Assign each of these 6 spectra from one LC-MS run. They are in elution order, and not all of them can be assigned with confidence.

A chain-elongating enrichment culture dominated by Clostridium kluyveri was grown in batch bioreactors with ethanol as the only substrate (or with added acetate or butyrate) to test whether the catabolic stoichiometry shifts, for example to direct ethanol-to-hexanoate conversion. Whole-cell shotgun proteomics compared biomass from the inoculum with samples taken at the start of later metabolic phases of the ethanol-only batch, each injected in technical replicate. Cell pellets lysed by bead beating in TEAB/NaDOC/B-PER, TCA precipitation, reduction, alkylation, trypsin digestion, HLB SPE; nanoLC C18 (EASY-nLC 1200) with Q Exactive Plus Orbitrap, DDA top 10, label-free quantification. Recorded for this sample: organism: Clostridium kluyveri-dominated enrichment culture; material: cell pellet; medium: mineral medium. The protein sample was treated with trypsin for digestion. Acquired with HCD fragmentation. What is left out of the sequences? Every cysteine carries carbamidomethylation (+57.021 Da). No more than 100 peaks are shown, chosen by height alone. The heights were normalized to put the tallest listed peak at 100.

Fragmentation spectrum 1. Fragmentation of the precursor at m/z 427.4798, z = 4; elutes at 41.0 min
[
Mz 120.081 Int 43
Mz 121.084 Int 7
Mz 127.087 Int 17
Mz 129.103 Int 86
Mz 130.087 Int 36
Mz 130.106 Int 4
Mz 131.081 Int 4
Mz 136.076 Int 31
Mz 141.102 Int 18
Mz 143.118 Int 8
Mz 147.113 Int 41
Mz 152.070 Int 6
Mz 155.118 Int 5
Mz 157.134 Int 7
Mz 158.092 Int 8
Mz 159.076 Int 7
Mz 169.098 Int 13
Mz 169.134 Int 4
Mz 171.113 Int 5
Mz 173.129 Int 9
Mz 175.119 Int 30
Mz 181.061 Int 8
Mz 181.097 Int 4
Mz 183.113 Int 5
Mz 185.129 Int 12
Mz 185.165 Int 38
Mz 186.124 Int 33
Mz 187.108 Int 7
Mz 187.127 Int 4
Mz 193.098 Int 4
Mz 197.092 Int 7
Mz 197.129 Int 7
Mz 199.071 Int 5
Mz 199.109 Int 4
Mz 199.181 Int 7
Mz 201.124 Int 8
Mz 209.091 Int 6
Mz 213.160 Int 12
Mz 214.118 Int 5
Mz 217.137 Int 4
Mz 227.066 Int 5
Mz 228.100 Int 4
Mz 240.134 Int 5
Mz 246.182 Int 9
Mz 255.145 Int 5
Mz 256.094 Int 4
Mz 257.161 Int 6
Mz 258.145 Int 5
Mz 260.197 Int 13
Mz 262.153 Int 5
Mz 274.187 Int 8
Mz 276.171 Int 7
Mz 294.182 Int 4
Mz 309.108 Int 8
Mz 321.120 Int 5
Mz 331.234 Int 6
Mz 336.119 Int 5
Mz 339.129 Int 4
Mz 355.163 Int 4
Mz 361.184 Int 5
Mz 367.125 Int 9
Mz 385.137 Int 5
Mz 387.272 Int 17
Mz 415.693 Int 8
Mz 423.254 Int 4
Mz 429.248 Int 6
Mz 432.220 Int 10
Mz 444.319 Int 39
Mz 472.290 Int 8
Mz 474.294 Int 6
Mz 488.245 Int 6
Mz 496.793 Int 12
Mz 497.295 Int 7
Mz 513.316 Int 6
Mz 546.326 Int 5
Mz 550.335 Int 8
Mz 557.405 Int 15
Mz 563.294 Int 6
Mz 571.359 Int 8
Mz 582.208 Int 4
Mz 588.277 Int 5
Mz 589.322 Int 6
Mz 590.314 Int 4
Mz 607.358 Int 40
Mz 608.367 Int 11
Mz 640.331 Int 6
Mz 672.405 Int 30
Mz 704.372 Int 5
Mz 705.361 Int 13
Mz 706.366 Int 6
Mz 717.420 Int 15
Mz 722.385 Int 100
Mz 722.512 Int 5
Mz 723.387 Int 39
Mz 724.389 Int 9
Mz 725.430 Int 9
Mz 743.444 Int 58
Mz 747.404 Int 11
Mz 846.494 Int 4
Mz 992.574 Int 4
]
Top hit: NVEN[Deamidated]GTVFKKDEVVK (confidence 0.90)
Monoisotopic mass: 1705.8887 Da
Precursor mass error: +0.8 ppm
Peaks accounted for: y1-H2O (129.103), F immonium (120.081), y1 (147.113), y1-NH3 (130.087), a2 (186.124), y6 (717.420), y8^2 (496.793), y13^2 (747.404), y3^2 (173.129), y2 (246.182), y8^2 13C (497.295), F immonium 13C (121.084), b2-NH3 (197.092), y4 (474.294), y5 (589.322), y9^2 (546.326), int GTV (258.145), b2 (214.118), int GTV-H2O (240.134), y1-H2O 13C (130.106), y7^2 (423.254), y8 (992.574), a2 13C (187.127)

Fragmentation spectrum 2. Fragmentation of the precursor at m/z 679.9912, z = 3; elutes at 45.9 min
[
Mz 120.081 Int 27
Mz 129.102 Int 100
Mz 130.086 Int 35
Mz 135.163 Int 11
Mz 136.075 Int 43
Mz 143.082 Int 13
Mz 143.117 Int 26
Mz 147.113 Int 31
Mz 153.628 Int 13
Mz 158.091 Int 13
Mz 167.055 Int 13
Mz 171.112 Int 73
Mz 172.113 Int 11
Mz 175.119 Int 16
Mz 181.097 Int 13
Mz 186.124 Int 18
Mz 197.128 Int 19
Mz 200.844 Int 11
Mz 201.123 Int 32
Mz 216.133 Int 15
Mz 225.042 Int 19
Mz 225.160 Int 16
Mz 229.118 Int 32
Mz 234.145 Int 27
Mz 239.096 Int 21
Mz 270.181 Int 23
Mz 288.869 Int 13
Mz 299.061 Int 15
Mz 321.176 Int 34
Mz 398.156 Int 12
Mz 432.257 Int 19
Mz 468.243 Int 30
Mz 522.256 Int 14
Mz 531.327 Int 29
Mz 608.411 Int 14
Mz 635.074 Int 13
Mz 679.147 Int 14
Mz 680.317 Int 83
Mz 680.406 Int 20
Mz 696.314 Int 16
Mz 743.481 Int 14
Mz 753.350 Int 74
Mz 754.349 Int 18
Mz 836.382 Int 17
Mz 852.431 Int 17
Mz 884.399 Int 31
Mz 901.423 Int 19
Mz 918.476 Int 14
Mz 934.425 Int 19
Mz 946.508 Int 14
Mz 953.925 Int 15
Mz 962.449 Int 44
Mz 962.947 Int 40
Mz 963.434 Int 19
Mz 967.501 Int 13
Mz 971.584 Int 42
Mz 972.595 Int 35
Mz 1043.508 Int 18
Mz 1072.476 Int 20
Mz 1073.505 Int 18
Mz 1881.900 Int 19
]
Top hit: IGVETDRDNANVGNNFSSK as its M+1 isotope (confidence 0.98)
Monoisotopic mass: 2035.9559 Da
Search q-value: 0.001
Peaks accounted for: y1-H2O (129.102), y7 (753.350), b2 (171.112), y18^2 (962.449), y18^2 13C (962.947), y1-NH3 (130.086), y3 (321.176), y1 (147.113), y16^2 (884.399), y4 (468.243), F immonium (120.081), y2 (234.145), a2 (143.117), b3 (270.181), y7 13C (754.349), y8 (852.431), y18-NH3^2 (953.925), y2-H2O (216.133)

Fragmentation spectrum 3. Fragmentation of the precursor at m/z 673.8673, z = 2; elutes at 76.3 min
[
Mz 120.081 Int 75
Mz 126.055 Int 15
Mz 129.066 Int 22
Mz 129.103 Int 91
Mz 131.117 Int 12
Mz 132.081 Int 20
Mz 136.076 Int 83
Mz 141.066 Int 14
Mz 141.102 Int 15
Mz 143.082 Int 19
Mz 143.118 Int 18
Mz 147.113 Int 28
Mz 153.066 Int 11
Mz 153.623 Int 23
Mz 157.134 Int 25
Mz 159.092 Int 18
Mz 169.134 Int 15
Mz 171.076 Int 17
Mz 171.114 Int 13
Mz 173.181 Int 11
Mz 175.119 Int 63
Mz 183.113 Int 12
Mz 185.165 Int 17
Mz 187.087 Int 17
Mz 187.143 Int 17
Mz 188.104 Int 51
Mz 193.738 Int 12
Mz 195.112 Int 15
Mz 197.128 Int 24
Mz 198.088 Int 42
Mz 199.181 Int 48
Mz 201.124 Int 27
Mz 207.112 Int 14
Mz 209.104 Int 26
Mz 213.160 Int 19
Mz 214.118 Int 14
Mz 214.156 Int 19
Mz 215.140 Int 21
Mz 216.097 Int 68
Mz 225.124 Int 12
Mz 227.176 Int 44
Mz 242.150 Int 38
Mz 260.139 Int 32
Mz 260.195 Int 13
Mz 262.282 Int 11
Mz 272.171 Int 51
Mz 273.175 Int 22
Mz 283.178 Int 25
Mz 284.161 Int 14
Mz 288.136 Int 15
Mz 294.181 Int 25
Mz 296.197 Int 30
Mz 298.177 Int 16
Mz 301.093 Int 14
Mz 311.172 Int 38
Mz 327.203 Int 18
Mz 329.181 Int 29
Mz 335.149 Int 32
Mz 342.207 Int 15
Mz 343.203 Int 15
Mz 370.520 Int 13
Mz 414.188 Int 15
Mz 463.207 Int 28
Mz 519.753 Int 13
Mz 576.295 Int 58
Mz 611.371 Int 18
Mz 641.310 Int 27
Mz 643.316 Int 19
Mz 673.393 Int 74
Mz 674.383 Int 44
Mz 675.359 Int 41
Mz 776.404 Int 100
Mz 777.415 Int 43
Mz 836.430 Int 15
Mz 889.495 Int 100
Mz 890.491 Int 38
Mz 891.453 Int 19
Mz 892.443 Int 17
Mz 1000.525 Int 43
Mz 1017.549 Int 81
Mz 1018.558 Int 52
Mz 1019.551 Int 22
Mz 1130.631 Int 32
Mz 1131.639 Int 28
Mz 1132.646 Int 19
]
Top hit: NTLQLTVLQCR as its M+1 isotope (confidence 0.99)
Monoisotopic mass: 1344.7184 Da
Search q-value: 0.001
Peaks accounted for: y7 (889.495), y6 (776.404), y8 (1017.549), b2 (216.097), y1 (175.119), y4 (576.295), y8 13C (1018.558), a2 (188.104), y8-NH3 (1000.525), b2-H2O (198.088), y7 13C (890.491), b3-H2O (311.172), y2 (335.149), y9 (1130.631), b3 (329.181), y3 (463.207), y9 13C (1131.639), y9 13C2 (1132.646)

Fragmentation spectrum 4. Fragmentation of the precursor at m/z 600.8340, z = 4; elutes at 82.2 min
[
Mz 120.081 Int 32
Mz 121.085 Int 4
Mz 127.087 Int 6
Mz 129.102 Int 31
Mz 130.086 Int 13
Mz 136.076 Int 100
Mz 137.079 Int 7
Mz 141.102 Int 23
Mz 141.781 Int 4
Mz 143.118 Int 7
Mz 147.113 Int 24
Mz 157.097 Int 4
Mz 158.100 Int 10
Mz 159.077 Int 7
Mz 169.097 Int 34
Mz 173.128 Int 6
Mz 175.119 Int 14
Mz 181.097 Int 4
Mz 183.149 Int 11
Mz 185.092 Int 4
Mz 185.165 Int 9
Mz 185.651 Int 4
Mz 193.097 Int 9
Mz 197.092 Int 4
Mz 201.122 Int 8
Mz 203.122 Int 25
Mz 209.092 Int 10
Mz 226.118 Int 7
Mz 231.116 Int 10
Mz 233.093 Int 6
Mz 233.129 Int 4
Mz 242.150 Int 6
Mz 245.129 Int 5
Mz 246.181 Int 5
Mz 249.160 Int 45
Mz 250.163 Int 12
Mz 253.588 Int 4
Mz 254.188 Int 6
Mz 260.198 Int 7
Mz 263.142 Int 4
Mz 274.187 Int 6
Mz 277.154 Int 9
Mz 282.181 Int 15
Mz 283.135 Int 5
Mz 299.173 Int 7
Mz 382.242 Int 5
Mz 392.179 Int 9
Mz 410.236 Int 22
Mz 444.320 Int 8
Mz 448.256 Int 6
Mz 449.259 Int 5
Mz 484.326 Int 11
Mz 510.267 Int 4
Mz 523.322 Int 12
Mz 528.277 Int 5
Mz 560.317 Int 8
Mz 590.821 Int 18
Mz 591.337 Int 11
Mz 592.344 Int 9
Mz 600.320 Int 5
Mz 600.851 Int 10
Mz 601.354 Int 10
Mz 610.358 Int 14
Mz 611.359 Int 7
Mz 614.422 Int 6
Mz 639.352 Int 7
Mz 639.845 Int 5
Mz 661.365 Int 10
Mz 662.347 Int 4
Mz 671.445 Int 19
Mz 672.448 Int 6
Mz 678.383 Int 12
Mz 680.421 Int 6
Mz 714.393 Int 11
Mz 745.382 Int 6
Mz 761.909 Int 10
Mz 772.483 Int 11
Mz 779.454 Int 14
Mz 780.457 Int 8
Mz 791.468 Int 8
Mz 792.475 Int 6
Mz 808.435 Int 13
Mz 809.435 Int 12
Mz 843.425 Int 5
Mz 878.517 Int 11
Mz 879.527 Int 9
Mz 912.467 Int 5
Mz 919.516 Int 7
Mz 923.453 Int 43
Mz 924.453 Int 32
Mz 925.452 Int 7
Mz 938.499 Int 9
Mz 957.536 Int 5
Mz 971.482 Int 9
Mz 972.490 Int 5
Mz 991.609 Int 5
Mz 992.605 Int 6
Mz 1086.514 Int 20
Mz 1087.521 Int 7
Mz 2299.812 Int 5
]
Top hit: NKEVIRPVEN[Deamidated]PYSTTGGIAILK (confidence 0.60) or N[Deamidated]KEVIRPVENPYSTTGGIAILK (confidence 0.25) or other (confidence 0.15)
Peaks accounted for under the best match: Y immonium (136.076), y1-H2O (129.102), y1 (147.113), y7 (671.445), b10^2 (590.821), y1-NH3 (130.086), y8 (772.483), y4 (444.320), b2-NH3 (226.118), b11^2 (639.352), y2 (260.198), Y immonium 13C (137.079), int GGIA (299.173), y7 13C (672.448), y6 (614.422), int GIA (242.150)

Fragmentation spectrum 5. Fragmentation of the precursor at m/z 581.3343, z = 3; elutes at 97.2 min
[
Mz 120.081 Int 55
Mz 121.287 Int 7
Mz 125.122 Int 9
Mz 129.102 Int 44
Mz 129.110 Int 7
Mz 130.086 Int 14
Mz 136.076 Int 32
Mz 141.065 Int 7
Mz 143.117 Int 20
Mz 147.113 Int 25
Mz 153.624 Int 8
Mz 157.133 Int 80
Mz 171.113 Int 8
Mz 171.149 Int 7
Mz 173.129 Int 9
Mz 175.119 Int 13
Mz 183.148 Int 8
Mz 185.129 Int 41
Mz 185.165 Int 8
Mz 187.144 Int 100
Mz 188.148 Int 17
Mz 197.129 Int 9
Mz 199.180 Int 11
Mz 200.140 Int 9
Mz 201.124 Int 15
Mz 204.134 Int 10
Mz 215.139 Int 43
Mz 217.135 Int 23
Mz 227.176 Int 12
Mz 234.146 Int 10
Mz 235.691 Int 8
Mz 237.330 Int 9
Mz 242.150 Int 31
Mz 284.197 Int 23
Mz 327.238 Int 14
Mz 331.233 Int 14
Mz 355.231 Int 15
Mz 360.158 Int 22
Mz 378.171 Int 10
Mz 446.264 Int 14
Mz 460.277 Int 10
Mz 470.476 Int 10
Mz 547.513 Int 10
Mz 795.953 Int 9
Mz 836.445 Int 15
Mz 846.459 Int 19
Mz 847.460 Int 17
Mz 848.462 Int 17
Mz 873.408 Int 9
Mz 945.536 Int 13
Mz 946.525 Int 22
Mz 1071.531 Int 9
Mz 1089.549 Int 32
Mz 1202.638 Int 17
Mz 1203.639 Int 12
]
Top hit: AIGLIALSDTLRPDASK as its M+1 isotope (confidence 0.90)
Monoisotopic mass: 1739.9781 Da
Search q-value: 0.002
Peaks accounted for: a2 (157.133), y1-H2O (129.102), b2 (185.129), y10 (1089.549), b3 (242.150), y1 (147.113), int IGL (284.197), y11 (1202.638), b4 (355.231), y1-NH3 (130.086), a4 (327.238), y11 13C (1203.639), y2 (234.146)

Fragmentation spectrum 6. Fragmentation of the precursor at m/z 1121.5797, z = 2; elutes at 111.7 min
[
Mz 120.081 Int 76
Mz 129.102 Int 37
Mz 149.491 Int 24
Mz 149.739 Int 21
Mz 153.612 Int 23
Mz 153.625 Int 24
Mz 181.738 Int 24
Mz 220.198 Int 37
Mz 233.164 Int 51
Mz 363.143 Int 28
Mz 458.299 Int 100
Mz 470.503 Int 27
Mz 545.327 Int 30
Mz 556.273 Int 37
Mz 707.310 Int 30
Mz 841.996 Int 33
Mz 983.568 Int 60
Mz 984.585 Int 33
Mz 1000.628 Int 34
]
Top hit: FIQPTFVM[Oxidation]DYPVEISPLTK as its M+1 isotope (confidence 0.60) or other (confidence 0.40)
Peaks accounted for: y4 (458.299), F immonium (120.081), y9 (983.568), a2 (233.164), y1-H2O (129.102), int PTFVM[Oxidation]D (707.310), y5 (545.327)